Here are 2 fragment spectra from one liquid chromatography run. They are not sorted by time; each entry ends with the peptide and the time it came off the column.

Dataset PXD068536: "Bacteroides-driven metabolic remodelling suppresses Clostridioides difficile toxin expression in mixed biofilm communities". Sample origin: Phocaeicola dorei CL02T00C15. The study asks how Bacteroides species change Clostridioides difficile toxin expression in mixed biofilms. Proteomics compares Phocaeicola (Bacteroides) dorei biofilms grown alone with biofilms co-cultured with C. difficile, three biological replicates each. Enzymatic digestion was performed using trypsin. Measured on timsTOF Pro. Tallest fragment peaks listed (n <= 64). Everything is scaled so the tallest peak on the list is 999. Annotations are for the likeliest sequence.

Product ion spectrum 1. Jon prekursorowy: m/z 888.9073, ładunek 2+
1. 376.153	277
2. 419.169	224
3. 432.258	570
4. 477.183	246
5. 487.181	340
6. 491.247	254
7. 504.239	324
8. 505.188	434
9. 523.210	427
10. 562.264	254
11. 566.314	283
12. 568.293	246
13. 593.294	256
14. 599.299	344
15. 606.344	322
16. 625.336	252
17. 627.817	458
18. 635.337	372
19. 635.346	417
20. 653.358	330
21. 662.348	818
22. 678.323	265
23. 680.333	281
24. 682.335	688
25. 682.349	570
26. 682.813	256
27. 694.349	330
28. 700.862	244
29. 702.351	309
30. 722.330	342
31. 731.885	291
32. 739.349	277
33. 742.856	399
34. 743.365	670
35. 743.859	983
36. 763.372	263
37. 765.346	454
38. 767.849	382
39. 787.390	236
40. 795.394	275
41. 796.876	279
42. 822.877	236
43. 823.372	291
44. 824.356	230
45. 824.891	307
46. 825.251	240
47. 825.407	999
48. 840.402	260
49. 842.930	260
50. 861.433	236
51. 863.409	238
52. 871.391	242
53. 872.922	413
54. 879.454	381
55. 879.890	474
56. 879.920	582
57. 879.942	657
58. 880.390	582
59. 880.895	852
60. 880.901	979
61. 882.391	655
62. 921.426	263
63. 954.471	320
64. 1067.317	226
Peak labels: {"432.258": "y4+", "662.348": "y6+ +TE", "825.407": "y7+ +Y", "599.299": "y10++ +PFQ", "627.817": "y11++ +G", "742.856": "y13++ +TE", "523.210": "b4+", "824.356": "b7+ +GPF", "376.153": "b3-H2O+", "505.188": "b4-H2O+", "879.890": "prec-H2O++", "880.390": "prec-NH3++", "880.895": "prec-NH3++ isotope"}
What it could be:
1) EYTEGPFQYTEGSIR (0.99)
Recorded at 41.8 min

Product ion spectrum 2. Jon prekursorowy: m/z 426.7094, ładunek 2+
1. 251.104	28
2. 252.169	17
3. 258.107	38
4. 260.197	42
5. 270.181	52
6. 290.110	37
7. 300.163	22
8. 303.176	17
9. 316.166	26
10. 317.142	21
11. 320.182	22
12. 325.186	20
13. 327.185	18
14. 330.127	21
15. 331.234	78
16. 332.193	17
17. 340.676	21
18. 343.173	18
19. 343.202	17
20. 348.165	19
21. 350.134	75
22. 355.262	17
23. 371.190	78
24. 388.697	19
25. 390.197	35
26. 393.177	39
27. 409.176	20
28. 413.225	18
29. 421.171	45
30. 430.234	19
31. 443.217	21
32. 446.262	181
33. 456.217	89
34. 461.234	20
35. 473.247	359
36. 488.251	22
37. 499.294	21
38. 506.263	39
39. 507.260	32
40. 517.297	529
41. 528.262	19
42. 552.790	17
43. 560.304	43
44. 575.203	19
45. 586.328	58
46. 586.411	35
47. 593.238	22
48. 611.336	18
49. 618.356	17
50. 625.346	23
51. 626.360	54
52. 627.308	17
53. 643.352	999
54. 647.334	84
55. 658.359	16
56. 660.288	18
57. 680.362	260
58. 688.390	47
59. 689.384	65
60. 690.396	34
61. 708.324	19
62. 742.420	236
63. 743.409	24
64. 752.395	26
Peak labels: {"260.197": "y2+ +LK", "331.234": "y3+ +A", "446.262": "y4+ +D", "517.297": "y5+ +A", "680.362": "y6+ +Y", "499.294": "y5-H2O+", "258.107": "int(ADA)", "350.134": "int(DYA)", "371.190": "int(ADAL)", "421.171": "int(YADA)"}
What it could be:
1) GDYADALK (0.99)
Recorded at 28.0 min